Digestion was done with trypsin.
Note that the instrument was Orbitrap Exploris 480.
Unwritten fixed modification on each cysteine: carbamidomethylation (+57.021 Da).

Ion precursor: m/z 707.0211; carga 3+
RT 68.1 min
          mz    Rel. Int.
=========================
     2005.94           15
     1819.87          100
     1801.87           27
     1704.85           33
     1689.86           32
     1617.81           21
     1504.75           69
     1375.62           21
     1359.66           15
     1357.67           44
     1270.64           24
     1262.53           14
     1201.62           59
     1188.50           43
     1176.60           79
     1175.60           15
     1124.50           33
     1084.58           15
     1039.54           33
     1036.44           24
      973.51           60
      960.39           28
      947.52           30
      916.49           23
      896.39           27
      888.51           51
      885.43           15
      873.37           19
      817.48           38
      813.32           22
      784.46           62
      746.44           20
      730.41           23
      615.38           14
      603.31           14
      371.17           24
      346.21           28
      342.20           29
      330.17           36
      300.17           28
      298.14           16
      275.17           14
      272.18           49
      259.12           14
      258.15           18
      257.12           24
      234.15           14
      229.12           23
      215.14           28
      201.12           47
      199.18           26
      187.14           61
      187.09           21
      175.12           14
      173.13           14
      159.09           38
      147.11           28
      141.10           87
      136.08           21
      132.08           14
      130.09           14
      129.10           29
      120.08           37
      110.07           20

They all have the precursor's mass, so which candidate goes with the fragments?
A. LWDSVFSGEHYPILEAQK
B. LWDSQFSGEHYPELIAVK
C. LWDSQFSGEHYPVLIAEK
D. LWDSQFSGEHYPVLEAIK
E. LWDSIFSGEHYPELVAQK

E - LWDSIFSGEHYPELVAQK. b and y ions matched: 8 for A, 6 for B, 6 for C, 6 for D and 14 for E.

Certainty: confident
Assignments: 110.07 [immonium H]; 120.08 [immonium F]; 129.10 [y1-H2O]; 130.09 [y1-NH3]; 136.08 [immonium Y]; 147.11 [y1]; 159.09 [immonium W]; 258.15 [y2-NH3]; 272.18 [a2]; 275.17 [y2]; 300.17 [b2]; 342.20 [internal ELV]; 346.21 [y3]; 784.46 [y7]; 947.52 [y8]; 1084.58 [y9]; 1270.64 [y11]; 1357.67 [y12]; 1504.75 [y13]; 1617.81 [y14]; 1704.85 [y15]; 1801.87 [y16-H2O]; 1819.87 [y16]; 2005.94 [y17]